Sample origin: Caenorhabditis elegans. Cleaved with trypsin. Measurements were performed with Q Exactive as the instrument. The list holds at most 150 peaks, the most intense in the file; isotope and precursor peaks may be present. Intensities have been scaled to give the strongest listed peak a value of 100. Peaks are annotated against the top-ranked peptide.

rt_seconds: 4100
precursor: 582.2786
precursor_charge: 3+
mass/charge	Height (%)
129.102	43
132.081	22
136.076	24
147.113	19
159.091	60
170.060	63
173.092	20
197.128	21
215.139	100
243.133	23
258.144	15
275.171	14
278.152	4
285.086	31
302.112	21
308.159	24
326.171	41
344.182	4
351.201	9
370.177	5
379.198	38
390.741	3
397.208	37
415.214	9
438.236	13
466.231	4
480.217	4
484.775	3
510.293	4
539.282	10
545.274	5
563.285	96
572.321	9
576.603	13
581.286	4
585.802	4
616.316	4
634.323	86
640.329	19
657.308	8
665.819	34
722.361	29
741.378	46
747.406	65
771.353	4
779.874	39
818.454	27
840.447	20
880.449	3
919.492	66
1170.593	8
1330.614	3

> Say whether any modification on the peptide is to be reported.
Yes, the peptide has carbamidomethylation on C4.

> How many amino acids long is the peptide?
14 residues.

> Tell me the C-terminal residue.
Residue: lysine (K).

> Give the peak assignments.
147.11 -> y1 +K | 275.17 -> y2 +Q | 438.24 -> y3 +Y | 539.28 -> y4 +T | 640.33 -> y5 +T | 741.38 -> y6 +T | 840.45 -> y7 +V | 484.78 -> y8++ +K | 1170.59 -> y10 +SD | 585.80 -> y10++ | 665.82 -> y11++ +C[Carbamidomethyl] | 722.36 -> y12++ +I | 779.87 -> y13++ +D | 302.11 -> b2 +WD | 129.10 -> y1-H2O | 258.14 -> y2-NH3 | 657.31 -> y11-NH3++ | 771.35 -> y13-NH3++ | 576.60 -> parent-NH3+++ | 136.08 -> imm Y | 159.09 -> imm W

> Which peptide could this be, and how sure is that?
WDIC[Carbamidomethyl]SDKVTTTYQK - 0.99
Looks chimeric with: EITALAPSTMK, 2+, precursor 581.31. Ions: 243.13 -> b2 | 278.15 -> y2 | 344.18 -> b3 | 379.20 -> y3 | 466.23 -> y4 | 563.29 -> y5 | 634.32 -> y6 | 747.41 -> y7 | 919.49 -> y9